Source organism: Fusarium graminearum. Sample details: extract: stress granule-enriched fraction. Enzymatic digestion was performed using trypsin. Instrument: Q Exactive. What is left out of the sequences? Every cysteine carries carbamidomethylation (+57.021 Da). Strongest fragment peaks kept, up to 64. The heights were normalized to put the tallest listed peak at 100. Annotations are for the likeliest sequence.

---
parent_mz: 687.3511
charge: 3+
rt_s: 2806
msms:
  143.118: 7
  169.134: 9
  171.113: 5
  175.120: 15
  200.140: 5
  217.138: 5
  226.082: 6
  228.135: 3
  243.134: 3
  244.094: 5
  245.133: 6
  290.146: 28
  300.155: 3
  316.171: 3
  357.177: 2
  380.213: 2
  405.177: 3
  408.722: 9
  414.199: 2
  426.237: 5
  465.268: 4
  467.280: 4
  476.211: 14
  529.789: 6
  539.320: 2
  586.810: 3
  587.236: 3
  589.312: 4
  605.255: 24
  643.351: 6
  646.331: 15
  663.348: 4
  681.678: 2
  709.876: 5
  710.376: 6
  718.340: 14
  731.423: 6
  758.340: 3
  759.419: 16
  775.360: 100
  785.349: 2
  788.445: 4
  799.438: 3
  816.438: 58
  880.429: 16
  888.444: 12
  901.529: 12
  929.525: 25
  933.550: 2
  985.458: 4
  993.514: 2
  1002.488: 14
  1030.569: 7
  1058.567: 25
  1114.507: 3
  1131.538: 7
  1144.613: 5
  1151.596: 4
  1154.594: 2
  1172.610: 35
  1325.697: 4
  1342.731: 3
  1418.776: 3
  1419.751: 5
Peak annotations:
  175.120 y1+
  290.146 y2+
  405.177 y3+
  476.211 y4+
  605.255 y5+
  718.340 y6+
  775.360 y7+
  888.444 y8+
  1002.488 y9+
  1131.538 y10+
  589.312 b5+
  646.331 b6+
  759.419 b7+
  380.213 b7++
  816.438 b8+
  408.722 b8++
  929.525 b9+
  465.268 b9++
  1058.567 b10+
  529.789 b10++
  1172.610 b11+
  586.810 b11++
  643.351 b12++
  1342.731 b13+
  758.340 y7-NH3+
  985.458 y9-NH3+
  1114.507 y10-NH3+
  1154.594 b11-H2O+
  1325.697 b13-NH3+
  663.348 b13-NH3++
  731.423 a7+
  788.445 a8+
  901.529 a9+
  1030.569 a10+
  1144.613 a11+
  681.678 precursor-NH3+++
  143.118 int. GL-CO
  171.113 int. GL
  200.140 int. NI-CO
  226.082 int. EN-H2O
  228.135 int. NI
  243.134 int. LE
  244.094 int. EN
  300.155 int. GLE
  357.177 int. LEN
  414.199 int. GLEN
Shortlist:
#1 RPYTAGLGLENIGLEADDR | confident
Molecular formula: C88H142N26O31
Calculated mass: 2059.0334 Da
Bond coverage: 14 of 18
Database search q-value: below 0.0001
From protein: Dihydrolipoyl dehydrogenase (FUG_LOCUS350151, A0A4V6J6T5)
Protein positions: 323-341
Observed mass: 2059.031 Da